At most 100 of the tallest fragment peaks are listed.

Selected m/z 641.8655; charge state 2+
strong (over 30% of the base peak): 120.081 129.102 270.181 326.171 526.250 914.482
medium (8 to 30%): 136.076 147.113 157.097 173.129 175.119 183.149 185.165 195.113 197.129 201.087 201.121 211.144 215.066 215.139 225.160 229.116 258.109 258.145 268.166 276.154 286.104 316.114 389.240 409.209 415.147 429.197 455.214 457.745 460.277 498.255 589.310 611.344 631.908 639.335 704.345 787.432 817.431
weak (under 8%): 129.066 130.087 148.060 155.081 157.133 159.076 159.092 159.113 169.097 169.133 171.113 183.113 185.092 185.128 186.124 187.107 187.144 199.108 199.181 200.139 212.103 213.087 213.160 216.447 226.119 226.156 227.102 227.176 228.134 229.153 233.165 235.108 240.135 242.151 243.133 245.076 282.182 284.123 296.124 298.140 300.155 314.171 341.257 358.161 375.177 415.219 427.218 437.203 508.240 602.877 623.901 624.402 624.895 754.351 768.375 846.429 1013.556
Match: GVIVPLDEAIEK
Chance of being right: 99%
Calculated monoisotopic mass: 1281.7180 Da; Backbone bonds with an ion: 9 of 11; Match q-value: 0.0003; Protein match: threonine--tRNA ligase (AA0117_g922, A0A177DXJ8); Precursor neutral mass: 1281.716 Da; Residues whose order the peaks leave open: G1-V2, D7-E8
Assignments: 147.113 [y1], 276.154 [y2], 389.240 [y3], 460.277 [y4], 704.345 [y6], 817.431 [y7], 914.482 [y8], 457.745 [y8^2+], 1013.556 [y9], 157.097 [b2], 270.181 [b3], 130.087 [y1-17], 258.145 [y2-18], 129.102 [a2], 314.171 [internal EAI], 316.114 [internal DEA], 326.171 [internal PLD], 358.161 [internal LDE], 429.197 [internal LDEA], 455.214 [internal PLDE], 526.250 [internal PLDEA], 639.335 [internal PLDEAI]

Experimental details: Conditions of this sample: organism: Alternaria alternata; material: resting conidia. Proteins were proteolysed with trypsin. Acquisition was done on Q Exactive.